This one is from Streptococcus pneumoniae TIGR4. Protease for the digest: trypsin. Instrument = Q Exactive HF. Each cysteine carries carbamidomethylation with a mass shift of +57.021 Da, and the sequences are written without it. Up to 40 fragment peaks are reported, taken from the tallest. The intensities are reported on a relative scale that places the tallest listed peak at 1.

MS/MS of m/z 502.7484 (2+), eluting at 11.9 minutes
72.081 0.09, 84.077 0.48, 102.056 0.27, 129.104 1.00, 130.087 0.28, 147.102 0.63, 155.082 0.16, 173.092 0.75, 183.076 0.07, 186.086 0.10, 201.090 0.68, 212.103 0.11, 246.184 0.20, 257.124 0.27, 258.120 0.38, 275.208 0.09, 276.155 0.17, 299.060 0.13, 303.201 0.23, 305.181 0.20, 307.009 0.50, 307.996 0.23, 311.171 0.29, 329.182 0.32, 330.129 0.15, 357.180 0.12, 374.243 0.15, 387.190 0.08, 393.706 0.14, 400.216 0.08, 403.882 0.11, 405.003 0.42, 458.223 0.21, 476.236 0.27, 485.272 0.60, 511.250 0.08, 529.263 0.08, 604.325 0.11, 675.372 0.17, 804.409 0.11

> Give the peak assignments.
102.056 (immonium E) | 129.104 (y1-H2O) | 130.087 (y1-NH3) | 173.092 (a2) | 183.076 (b2-H2O) | 201.090 (b2) | 276.155 (y2) | 329.182 (y6-H2O²⁺) | 330.129 (b3) | 387.190 (y3-H2O) | 393.706 (y7-H2O²⁺) | 400.216 (int EAKA) | 458.223 (y4-H2O) | 476.236 (y4) | 511.250 (b5-H2O) | 529.263 (b5) | 604.325 (y5) | 675.372 (y6) | 804.409 (y7)

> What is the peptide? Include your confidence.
{"AEEAKAEEK": "high, 99%"}

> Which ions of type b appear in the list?
b2, b3 and b5.

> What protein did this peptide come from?
Pneumococcal surface protein A (pspA, A0A0H2UMZ8), residues 172 to 180.

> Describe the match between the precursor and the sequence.
Taking 502.7484 as the calculated m/z, the error equals 0.0 ppm.

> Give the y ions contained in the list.
y2, y4, y5, y6 and y7.